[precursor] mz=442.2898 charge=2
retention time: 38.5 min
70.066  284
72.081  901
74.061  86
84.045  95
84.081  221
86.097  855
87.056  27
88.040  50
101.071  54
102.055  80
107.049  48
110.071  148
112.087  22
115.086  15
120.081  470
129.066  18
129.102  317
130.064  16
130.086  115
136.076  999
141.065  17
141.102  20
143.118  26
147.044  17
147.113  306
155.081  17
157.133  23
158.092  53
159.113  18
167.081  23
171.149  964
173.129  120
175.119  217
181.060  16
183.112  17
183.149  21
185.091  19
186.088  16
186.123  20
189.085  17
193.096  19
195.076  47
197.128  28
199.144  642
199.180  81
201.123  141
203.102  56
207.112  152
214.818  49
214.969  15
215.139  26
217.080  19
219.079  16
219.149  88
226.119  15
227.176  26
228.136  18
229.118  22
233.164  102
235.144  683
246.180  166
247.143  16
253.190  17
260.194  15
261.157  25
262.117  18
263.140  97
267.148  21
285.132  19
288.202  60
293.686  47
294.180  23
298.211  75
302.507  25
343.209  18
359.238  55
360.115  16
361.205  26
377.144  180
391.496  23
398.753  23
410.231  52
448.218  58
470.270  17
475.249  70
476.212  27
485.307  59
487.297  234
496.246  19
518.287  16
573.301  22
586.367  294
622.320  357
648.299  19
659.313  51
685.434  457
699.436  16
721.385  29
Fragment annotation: 175.12 y1 | 288.20 y2 | 359.24 y3 | 487.30 y4 | 586.37 y5 | 293.69 y5 2+ | 685.43 y6 | 199.14 b2 | 298.21 b3 | 158.09 y1-NH3 | 470.27 y4-NH3 | 171.15 a2 | 228.14 internal-VQ | 72.08 immonium V | 84.05 immonium Q-NH3 | 86.10 immonium L/I | 101.07 immonium Q | 112.09 immonium R-NH3
Leading candidate: VVVVQAIR - 0.99
PTMs: none
Chemical formula: C40H74N12O10
Calculated monoisotopic mass: 882.5651 Da
Mass error: -0.0 ppm
Share of listed intensity explained: 43%
Bonds covered: 6 of 7
Protein match: Coatomer subunit gamma (A0A7M7PXV6)
Protein positions: 374-381
Protein's organism: Nasonia vitripennis
Observed mass: 882.565 Da
Order taken from the database: none
Probable co-eluting peptide: YVFNDVK, 2+, precursor 442.73. Ions: 147.11 y1 | 246.18 y2 | 263.14 b2 | 361.21 y3 | 475.25 y4 | 622.32 y5 | 721.39 y6

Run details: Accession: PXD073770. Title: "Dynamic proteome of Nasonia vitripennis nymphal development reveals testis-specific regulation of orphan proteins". The sample was obtained from Nasonia vitripennis. Proteins were cut into peptides with trypsin. The spectra were recorded on Q Exactive HF.